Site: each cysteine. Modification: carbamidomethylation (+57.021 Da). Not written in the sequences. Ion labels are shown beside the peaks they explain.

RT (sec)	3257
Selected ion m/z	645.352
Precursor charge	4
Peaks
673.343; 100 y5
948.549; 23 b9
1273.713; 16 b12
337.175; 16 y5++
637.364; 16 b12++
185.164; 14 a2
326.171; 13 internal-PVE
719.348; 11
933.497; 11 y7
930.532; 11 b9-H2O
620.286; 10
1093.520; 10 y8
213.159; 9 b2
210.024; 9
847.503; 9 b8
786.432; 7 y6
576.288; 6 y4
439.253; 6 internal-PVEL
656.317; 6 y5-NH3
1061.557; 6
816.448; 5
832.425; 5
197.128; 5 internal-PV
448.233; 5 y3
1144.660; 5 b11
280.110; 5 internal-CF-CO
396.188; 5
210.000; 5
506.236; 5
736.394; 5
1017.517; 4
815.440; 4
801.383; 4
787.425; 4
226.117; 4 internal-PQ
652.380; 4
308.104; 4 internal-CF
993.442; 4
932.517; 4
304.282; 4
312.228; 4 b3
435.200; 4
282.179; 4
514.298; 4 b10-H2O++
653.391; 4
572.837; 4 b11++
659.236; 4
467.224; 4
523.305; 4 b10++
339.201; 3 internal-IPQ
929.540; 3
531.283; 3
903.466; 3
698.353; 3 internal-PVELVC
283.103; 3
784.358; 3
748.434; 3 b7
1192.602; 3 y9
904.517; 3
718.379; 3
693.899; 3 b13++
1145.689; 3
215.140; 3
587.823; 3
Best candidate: LVVIAHDVTPVELVCFIPQLCR (0.99)
Elemental formula: C117H192N30O31S2; Backbone bonds with an ion: 15 of 21; Source protein: 60S ribosomal protein L7a (TGGT1_261570, A0A125YW74); Location: 161-182; Observed mass: 2577.379 Da; Order taken from the database: L1-V2, I4-D7, L20-R22

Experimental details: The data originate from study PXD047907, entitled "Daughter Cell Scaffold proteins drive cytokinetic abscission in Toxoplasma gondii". Source species: Toxoplasma gondii GT1. enzyme=trypsin. The mass spectrometer used for acquisition was Q Exactive.